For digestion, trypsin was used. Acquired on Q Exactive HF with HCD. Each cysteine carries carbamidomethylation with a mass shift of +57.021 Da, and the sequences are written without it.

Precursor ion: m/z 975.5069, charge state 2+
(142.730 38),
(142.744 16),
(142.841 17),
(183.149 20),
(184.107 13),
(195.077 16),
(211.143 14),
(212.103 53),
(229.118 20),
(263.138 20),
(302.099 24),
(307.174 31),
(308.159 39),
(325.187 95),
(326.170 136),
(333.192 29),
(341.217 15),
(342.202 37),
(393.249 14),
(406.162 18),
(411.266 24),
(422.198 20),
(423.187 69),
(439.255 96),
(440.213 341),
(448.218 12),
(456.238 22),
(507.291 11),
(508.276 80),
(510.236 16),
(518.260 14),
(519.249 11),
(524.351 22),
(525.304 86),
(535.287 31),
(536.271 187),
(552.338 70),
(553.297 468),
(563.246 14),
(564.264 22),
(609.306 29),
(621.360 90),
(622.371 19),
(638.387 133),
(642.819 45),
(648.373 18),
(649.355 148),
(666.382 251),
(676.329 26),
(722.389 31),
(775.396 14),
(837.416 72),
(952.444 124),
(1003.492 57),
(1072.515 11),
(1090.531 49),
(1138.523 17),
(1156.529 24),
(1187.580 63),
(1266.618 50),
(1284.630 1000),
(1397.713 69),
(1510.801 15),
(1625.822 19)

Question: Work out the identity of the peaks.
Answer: 333.192 y2; 448.218 y3; 563.246 y4; 676.329 y5; 775.396 y6; 1003.492 y8; 1090.531 y9; 1187.580 y10; 1284.630 y11; 642.819 y11^2+; 1397.713 y12; 1510.801 y13; 1625.822 y14; 212.103 b2; 325.187 b3; 440.213 b4; 553.297 b5; 666.382 b6; 1072.515 y9-H2O; 1266.618 y11-H2O; 195.077 b2-NH3; 307.174 b3-H2O; 308.159 b3-NH3; 423.187 b4-NH3; 535.287 b5-H2O; 536.271 b5-NH3; 648.373 b6-H2O; 649.355 b6-NH3; 184.107 a2; 525.304 a5; 638.387 a6; 183.149 int. PL-CO; 211.143 int. PL; 229.118 int. LD; 326.170 int. PLD; 342.202 int. LDL; 439.255 int. PLDL; 510.236 int. PPSPM; 552.338 int. PLDLL; 609.306 int. PPSPMV

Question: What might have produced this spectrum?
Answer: NPLDLLPPSPMVLDDWK
Confidence in the match: confident, 99%